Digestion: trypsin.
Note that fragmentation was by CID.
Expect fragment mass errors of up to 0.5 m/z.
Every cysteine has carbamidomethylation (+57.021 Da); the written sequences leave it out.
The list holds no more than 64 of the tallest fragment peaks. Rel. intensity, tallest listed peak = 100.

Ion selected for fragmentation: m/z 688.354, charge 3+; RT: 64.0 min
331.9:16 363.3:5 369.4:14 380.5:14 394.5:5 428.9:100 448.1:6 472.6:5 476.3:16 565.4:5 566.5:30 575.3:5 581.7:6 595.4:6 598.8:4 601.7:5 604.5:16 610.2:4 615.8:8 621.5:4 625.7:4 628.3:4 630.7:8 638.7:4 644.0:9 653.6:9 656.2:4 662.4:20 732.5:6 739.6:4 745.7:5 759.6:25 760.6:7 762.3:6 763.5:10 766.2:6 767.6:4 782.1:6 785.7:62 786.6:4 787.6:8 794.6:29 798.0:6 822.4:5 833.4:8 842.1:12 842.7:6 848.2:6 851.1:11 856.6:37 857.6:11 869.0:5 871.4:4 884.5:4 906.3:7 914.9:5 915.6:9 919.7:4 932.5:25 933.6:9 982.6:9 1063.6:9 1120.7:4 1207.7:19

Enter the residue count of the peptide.
It contains 19 residues.

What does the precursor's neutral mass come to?
2062.040 Da [(m/z − 1.00728) × 3].

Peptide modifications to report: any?
No, nothing to report.

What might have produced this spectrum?
FSQLPEMVMGSPPPPVPPR, probability 99%

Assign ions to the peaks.
331.9: y(6)++, 363.3: b(3)+, 369.4: y(3)+, 380.5: y(7)++, 428.9: y(8)++, 472.6: y(9)++, 476.3: b(4)+, 565.4: y(5)+, 566.5: y(11)++, 595.4: b(11)-H2O++, 604.5: b(11)++, 644.0: b(12)-H2O++, 662.4: y(6)+, 759.6: y(7)+, 760.6: y(7)+ isotope, 785.7: y(15)-H2O++, 794.6: y(15)++, 833.4: b(7)+, 842.1: y(16)-H2O++, 851.1: y(16)++, 856.6: y(8)+, 857.6: y(8)+ isotope, 932.5: b(8)+, 933.6: b(8)+ isotope, 982.6: y(10)-H2O+, 1063.6: b(9)+, 1120.7: b(10)+, 1207.7: b(11)+

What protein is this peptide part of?
RIKEN cDNA D430041D05 gene (D430041D05Rik, A0A2R8VKG2, Mus musculus), residues 1877 to 1895; it is shared, with other genes numbering 3.

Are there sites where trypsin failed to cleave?
No missed sites.

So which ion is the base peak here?
Ion: y(8)++. m/z: 428.9. Corresponds to the last 8 residues (PPPPVPPR), charge 2+.